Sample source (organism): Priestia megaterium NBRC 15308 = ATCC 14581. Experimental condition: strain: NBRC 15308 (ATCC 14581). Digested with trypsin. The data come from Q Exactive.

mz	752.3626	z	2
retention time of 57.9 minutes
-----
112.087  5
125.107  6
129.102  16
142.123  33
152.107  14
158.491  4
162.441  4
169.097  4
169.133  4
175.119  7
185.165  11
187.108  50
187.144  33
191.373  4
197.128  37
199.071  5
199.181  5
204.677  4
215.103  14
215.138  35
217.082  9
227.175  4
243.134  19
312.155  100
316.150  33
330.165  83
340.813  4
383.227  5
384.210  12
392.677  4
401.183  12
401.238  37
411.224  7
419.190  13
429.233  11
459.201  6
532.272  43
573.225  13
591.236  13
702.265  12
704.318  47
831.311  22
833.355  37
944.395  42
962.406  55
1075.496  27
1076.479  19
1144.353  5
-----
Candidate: LTDVIEEGDREDL - very strong, 99%
Formula: C62H102N16O27
Calculated monoisotopic mass: 1502.7100 Da
Mass error: +0.4 ppm
Intensity explained: 74%
From protein: HPr kinase/phosphorylase (hprK, A0A0B6AQM2)
Residues: 299-311
Protein's organism: Priestia megaterium
Neutral mass: 1502.711 Da
Residues whose order the peaks leave open: L1-T2, G8-D9, R10-L13
Marked peaks:
m/z 112.087: imm R-NH3
m/z 187.108: internal-DV-CO
m/z 187.144: a2
m/z 197.128: b2-H2O
m/z 199.071: internal-TD-H2O
m/z 215.103: internal-DV
m/z 215.138: b2
m/z 217.082: internal-TD
m/z 243.134: internal-IE
m/z 312.155: b3-H2O
m/z 316.150: internal-TDV
m/z 330.165: b3
m/z 401.238: a4
m/z 411.224: b4-H2O
m/z 429.233: b4
m/z 532.272: y4
m/z 704.318: y6
m/z 833.355: y7
m/z 944.395: y8-H2O
m/z 962.406: y8
m/z 1075.496: y9